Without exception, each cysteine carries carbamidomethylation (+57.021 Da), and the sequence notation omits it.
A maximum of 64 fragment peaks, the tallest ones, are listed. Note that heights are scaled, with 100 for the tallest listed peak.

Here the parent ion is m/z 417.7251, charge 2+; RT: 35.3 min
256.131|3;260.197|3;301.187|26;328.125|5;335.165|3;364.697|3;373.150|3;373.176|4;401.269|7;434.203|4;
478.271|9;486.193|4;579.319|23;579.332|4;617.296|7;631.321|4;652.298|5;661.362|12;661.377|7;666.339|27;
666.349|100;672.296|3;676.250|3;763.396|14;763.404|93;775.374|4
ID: APSTSMLK (prob. 0.99)
Mods: none; Monoisotopic mass: 833.4317 Da; Error: +4.7 ppm; Cleavages seen: 5 of 7; Neutral mass: 833.436 Da
Matched peaks: b3 256.131, y2 260.197, y4 478.271, y5 579.319, int. PSTSML 617.296, y6 666.349, y7 763.404

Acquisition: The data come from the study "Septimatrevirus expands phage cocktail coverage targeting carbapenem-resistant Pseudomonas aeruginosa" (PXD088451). Septimatrevirus and Pbunavirus phages were isolated and characterized for host range against carbapenem-resistant Pseudomonas aeruginosa, cytotoxicity and cocktail stability. Proteomics was used to characterize a purified phage preparation (virion proteins); a single run is deposited. enzyme=trypsin. Instrument: timsTOF HT.